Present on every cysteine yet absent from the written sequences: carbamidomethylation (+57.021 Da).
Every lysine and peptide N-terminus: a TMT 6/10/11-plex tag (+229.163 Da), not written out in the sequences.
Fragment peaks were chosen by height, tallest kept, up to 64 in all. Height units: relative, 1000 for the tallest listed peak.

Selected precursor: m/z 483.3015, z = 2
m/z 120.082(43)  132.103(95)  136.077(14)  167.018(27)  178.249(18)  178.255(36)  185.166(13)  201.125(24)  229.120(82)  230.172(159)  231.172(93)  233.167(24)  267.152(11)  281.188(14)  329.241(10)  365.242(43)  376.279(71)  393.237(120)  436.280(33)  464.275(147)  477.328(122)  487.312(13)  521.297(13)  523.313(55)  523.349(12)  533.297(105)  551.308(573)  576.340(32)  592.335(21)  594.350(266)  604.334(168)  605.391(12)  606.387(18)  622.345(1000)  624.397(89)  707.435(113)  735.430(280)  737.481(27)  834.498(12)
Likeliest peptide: YASAIVL
P(correct): 0.99
Theoretical neutral mass: 964.5796 Da
Precursor mass error: +9.1 ppm
Share of listed intensity explained: 82%
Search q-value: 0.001
Protein match: CO dehydrogenase/acetyl-CoA synthase delta subunit, TIM barrel (Dhaf_2796, B8FXA1)
Location: 284-290
Species: Desulfitobacterium hafniense
Neutral mass: 964.588 Da
Labelled peaks: 132.103 (y1), 136.077 (Imm-Y), 230.172 (cleaved tag), 231.172 (y2), 365.242 (a1), 393.237 (b1), 436.280 (a2), 464.275 (b2), 523.313 (a3), 533.297 (b3-H2O), 551.308 (b3), 594.350 (a4), 604.334 (b4-H2O), 622.345 (b4), 707.435 (a5), 735.430 (b5), 834.498 (b6)

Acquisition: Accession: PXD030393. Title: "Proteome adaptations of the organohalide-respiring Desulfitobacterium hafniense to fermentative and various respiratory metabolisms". Sample source (organism): Desulfitobacterium hafniense DCB-2. The sample: strain: DCB-2; material: cells; extract: OFF-Gel peptide fraction; fraction: 06. The protease here was trypsin. MS/MS on Orbitrap Fusion Lumos, fragmentation by HCD.